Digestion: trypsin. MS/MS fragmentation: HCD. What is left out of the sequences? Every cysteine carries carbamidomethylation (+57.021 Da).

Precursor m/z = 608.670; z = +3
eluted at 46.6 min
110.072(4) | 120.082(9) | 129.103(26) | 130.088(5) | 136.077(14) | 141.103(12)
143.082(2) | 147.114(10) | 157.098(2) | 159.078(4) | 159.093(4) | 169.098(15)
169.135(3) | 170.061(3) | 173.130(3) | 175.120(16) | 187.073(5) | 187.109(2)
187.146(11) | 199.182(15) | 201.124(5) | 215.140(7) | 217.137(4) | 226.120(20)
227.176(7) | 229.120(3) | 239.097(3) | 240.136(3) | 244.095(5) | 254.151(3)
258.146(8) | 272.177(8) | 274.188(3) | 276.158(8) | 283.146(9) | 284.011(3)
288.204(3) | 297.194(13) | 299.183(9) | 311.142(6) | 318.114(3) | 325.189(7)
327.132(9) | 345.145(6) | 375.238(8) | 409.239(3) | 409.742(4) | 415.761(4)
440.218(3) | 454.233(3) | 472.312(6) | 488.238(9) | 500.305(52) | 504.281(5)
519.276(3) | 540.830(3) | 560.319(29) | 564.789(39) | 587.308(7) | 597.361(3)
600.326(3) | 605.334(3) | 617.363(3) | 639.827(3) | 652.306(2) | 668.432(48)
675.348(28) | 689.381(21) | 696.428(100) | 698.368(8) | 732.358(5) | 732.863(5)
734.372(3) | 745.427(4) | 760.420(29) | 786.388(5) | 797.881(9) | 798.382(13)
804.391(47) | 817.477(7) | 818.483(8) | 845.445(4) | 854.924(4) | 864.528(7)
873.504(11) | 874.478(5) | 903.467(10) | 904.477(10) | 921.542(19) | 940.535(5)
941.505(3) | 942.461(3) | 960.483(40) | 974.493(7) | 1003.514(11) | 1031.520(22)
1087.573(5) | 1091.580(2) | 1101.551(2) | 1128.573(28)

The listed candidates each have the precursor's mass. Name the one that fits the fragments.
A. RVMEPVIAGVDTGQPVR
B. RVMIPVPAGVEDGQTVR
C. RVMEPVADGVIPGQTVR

RVMIPVPAGVEDGQTVR, choice B.

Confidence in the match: secure, 99%
Fragment matches:
mz,ion
696.43,b6
500.31,b4
668.43,a6
804.39,y7
960.48,y9
564.79,y11^2+
560.32,y5
1128.57,y11
675.35,y6
129.10,int. GV-CO
1031.52,y10
226.12,int. PAG
921.54,b9
175.12,y1
169.10,int. PA
141.10,int. PA-CO
904.48,y8 isotope
903.47,y8
299.18,b5^2+
120.08,b2-NH3^2+
375.24,y3
325.19,int. VPAG
472.31,a4
201.12,int. TV
786.39,y7-H2O
454.23,int. PAGVE
173.13,int. TV-CO
597.36,b5
229.12,int. VE
274.19,y2
157.10,int. GV